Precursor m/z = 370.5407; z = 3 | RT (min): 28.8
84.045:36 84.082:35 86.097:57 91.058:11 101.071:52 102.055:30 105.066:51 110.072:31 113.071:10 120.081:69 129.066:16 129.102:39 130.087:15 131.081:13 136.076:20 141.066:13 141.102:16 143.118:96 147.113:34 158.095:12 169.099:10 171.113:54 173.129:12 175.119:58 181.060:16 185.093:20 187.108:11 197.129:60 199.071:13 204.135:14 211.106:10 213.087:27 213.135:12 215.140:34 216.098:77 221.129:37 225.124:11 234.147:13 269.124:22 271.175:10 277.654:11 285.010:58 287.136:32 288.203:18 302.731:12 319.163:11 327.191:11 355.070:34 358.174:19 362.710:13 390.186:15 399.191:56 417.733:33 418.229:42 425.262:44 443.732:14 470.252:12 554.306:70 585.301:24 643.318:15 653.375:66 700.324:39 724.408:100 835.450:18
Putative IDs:
  VASQAVEHIR: almost certain, 99%
PTMs: none
Chemical formula: C47H80N16O15
Monoisotopic mass: 1108.5989 Da
Error: +1.2 ppm
Cleavages seen: 7 of 9
Organism: Caenorhabditis elegans
Observed mass: 1108.600 Da
Assignments: 724.408: y(6)+; 143.118: a(2)+; 554.306: y(4)+; 653.375: y(5)+; 175.119: y(1)+; 86.097: immonium L/I; 171.113: b(2)+; 101.071: immonium Q; 425.262: y(3)+; 418.229: y(7)-NH3++; 84.045: immonium E-H2O; 417.733: y(7)-H2O++; 287.136: ASQ internal; 110.072: immonium H; 102.055: immonium E; 269.124: ASQ-H2O internal; 358.174: ASQA internal; 288.203: y(2)+; 835.450: y(7)-NH3+; 362.710: y(6)++; 158.095: y(1)-NH3+; 470.252: y(8)++; 213.135: y(3)++; 277.654: y(4)++; 327.191: y(5)++; 271.175: y(2)-NH3+

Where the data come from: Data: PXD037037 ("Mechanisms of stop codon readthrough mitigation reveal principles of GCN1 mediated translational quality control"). Organisms in this study: Caenorhabditis elegans and Homo sapiens. Proteins were proteolysed with trypsin. Fragmentation by HCD; spectra measured on Q Exactive HF.